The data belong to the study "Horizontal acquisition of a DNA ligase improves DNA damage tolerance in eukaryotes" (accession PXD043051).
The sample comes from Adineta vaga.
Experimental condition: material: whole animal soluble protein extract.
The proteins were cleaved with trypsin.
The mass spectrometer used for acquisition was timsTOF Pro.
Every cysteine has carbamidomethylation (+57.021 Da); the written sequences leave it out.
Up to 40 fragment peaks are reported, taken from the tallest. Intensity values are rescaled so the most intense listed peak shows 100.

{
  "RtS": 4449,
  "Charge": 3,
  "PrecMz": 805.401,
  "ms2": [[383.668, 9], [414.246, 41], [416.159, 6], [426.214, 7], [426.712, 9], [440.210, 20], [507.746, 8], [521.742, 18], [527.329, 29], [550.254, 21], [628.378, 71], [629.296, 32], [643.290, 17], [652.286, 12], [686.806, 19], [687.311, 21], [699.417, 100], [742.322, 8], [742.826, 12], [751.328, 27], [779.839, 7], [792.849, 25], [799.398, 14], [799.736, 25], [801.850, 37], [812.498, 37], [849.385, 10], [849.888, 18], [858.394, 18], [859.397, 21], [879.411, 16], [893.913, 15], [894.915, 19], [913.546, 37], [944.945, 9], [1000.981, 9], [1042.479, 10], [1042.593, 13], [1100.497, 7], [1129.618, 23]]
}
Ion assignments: b6^2+ at 383.67, y4 at 414.25, b3 at 416.16, b7^2+ at 440.21, b8^2+ at 521.74, y5 at 527.33, b9^2+ at 550.25, y6 at 628.38, b10^2+ at 643.29, b5 at 652.29, b11^2+ at 686.81, b11^2+ iso1 at 687.31, y7 at 699.42, b12-18^2+ at 742.32, b12-18^2+ iso1 at 742.83, b12^2+ at 751.33, b13-18^2+ at 792.85, parent-18^3+ at 799.40, parent-17^3+ at 799.74, b13^2+ at 801.85, y8 at 812.50, b14-18^2+ at 849.39, b14-17^2+ at 849.89, b14^2+ at 858.39, b7 at 879.41, b15^2+ at 893.91, y9 at 913.55, b17^2+ at 1000.98, b8 at 1042.48, y10 at 1042.59, y11 at 1129.62
ID: HYDVHNLYGWSETLATLPAAR
Certainty: tentative
Could also be: HYDVHNLYGWSETIATLPAAR (tentative)
The I/L forms fit the peaks equally well.